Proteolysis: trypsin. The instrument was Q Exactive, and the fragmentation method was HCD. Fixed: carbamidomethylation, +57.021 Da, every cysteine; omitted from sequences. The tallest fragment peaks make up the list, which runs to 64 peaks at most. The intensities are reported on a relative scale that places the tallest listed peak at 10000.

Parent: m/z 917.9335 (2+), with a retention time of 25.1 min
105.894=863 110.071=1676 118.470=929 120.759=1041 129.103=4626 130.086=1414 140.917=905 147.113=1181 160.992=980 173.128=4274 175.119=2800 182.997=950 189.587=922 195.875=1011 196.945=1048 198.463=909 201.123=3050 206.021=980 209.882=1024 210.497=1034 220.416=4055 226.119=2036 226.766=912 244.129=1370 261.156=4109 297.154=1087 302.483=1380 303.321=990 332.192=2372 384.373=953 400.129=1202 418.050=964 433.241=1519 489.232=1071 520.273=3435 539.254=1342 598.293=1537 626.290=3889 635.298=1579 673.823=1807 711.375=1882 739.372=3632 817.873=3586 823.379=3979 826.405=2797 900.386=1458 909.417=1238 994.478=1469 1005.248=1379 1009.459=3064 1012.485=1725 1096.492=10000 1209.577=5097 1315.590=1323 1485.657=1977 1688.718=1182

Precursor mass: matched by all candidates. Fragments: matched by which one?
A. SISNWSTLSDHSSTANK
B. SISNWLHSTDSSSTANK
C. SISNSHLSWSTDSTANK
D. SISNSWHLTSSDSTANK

Best fit: C

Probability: 0.99
Peak identities:
110.071: H immonium
129.103: y1-H2O+
130.086: y1-NH3+
147.113: y1+
173.128: a2+
201.123: b2+
244.129: y2-NH3+
261.156: y2+
332.192: y3+
433.241: y4+
489.232: b5+
520.273: y5+
598.293: a6+
626.290: b6+
635.298: y6+
673.823: y12++
711.375: a7+
739.372: b7+
817.873: y15++
823.379: y8+
826.405: b8+
909.417: prec-NH3++
994.478: b9-H2O+
1009.459: y9+
1012.485: b9+
1096.492: y10+
1209.577: y11+
1315.590: b12+
1485.657: b14-H2O+